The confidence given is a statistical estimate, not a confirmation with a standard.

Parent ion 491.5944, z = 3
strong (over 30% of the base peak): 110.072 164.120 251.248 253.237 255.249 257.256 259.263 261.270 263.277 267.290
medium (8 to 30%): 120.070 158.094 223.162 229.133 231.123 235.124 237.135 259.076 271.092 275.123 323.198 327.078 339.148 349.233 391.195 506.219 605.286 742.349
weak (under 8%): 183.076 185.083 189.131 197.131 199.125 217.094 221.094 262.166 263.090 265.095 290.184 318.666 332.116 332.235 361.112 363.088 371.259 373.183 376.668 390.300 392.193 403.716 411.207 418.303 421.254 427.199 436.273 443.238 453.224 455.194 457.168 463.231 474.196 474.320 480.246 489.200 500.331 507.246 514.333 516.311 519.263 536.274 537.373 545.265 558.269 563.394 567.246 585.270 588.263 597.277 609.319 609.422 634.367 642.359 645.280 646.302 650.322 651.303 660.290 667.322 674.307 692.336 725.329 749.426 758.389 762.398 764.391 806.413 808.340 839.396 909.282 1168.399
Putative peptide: [+304.2071]-LTDPHVDESR
P(correct): 99%
Could also be: none
Mods: a TMTpro tag on the N-terminus
Elemental formula: C56[13C]7H102N16[15N]2O22
Monoisotopic mass: 1471.7592 Da
Error: +1.5 ppm
Source protein: E3 ubiquitin-protein ligase RNF213 (Rnf213, A0A9J7H2D3)
Species: Cricetulus griseus
Measured neutral mass: 1471.761 Da
Residues the ladder does not order: T2-D3, E8-R10
Labelled peaks:
imm(H): 110.072
y1-NH3: 158.094
y3-H2O: 373.183
a1: 390.300
y3: 391.195
b1: 418.303
y4-NH3: 489.200
y4: 506.219
y5-NH3: 588.263
y5: 605.286
b3: 634.367
y6-NH3: 725.329
y6: 742.349
y7: 839.396

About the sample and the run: The sample analysed here came from Cricetulus griseus. The protease used was trypsin. The instrument in this experiment was timsTOF Pro.